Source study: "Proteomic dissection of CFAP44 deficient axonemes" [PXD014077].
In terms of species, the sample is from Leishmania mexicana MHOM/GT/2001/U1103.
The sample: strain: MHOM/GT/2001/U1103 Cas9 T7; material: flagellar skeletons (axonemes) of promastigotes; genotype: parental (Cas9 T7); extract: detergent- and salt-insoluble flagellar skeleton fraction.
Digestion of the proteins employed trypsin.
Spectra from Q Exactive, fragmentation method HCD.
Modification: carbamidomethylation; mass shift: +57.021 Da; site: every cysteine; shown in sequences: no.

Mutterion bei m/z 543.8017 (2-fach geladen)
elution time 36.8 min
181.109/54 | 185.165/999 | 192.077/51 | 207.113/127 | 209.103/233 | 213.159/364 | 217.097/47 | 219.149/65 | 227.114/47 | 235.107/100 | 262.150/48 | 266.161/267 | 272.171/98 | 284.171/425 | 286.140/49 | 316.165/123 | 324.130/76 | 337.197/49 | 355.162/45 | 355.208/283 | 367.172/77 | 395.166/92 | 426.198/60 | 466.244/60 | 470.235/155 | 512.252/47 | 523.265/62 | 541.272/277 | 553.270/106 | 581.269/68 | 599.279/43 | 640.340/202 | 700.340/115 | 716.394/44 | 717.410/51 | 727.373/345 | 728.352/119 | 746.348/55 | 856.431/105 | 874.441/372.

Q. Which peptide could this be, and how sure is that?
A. LVFSVADAHK
Confidence: confident, 99%

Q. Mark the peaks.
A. 181.109 (internal AH-28); 185.165 (a2); 207.113 (internal FS-28); 209.103 (internal AH); 213.159 (b2); 217.097 (internal FS-18); 235.107 (internal FS); 266.161 (y2-18); 284.171 (y2); 286.140 (internal VAD); 324.130 (internal DAH); 337.197 (y3-18); 355.208 (y3); 395.166 (internal ADAH); 470.235 (y4); 523.265 (y5-18); 541.272 (y5); 640.340 (y6); 727.373 (y7); 856.431 (y8-18); 874.441 (y8)